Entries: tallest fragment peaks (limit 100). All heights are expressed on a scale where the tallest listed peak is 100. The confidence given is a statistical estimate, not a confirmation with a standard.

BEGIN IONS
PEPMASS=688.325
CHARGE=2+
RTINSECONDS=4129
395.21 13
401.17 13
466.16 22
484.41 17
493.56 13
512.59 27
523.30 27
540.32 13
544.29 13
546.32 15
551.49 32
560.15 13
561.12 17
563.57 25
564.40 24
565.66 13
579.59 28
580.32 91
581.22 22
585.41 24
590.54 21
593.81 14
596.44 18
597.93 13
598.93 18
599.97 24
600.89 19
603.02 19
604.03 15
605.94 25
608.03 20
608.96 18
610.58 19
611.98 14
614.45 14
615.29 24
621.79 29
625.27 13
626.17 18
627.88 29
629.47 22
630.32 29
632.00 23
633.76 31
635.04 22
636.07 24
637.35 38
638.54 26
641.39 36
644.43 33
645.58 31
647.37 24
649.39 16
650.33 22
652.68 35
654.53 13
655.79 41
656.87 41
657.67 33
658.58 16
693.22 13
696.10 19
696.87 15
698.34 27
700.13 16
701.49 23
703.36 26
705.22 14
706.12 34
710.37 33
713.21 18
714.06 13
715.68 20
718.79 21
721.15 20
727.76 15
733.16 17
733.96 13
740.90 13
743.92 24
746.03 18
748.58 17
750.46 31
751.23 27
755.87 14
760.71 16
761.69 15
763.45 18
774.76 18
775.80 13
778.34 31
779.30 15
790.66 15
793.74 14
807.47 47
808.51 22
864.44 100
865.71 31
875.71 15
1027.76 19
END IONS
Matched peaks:
864.44 → y10
580.32 → y6
807.47 → y9
778.34 → b9-H2O
750.46 → y8
523.30 → y5
808.51 → y9 isotope
581.22 → y6 isotope
779.30 → b9-H2O isotope
395.21 → y3
Candidate: FGGSYGGGLGGAYGR
Chance of being right: 0.99
Mods: none
Chemical formula: C61H86N18O19
Share of listed intensity explained: 17%
Backbone bonds with an ion: 6 of 14
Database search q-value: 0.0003
Order not fixed by the main ion series: F1-Y5, G8-L9, G11-A12, Y13-R15

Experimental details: Species in the dataset: Triticum aestivum and [Pennisetum] glaucum subsp. monodii. The sample: extract: total protein, SDS-PAGE pre-fractionated, in-gel tryptic digest. The proteins underwent trypsin digestion. The instrument in this experiment was LTQ Orbitrap Elite; ions were fragmented by CID. Fragments were measured at unit resolution, so match them within 0.5 m/z.